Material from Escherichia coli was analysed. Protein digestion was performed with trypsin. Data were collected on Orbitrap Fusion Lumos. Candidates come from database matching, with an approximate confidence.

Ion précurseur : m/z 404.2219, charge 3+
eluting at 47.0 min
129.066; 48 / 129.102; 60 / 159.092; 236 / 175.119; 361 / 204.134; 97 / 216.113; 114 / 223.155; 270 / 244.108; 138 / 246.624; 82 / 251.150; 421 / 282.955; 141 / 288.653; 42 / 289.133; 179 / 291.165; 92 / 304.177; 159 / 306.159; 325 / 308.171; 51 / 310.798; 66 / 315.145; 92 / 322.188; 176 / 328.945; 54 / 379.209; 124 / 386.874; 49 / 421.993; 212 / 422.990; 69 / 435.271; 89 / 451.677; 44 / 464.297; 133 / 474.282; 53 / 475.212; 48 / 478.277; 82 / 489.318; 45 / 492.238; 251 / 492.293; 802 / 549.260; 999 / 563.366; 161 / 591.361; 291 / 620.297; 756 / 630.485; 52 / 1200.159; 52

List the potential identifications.
#1 HLALGVAGWMR [near certain]

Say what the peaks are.
129.066	int(AG)
159.092	W immonium
175.119	y1
216.113	int(GW-CO)
223.155	a2
244.108	int(GW)
246.624	y3++
251.150	b2
289.133	y2-NH3
304.177	b3-H2O
306.159	y2
315.145	int(AGW)
322.188	b3
435.271	b4
464.297	a5
474.282	b5-H2O
475.212	y3-NH3
492.238	y3
492.293	b5
549.260	y4
563.366	a6
591.361	b6
620.297	y5

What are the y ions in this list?
y1, y2, y3, y4 and y5.

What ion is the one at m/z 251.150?
m/z 251.150 is b2: the first 2 residues (HL), charge 1+.

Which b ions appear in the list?
b2, b3, b4, b5 and b6.

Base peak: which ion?
The peak at m/z 549.260 comes from y4, that is, the last 4 residues (GWMR), charge 1+.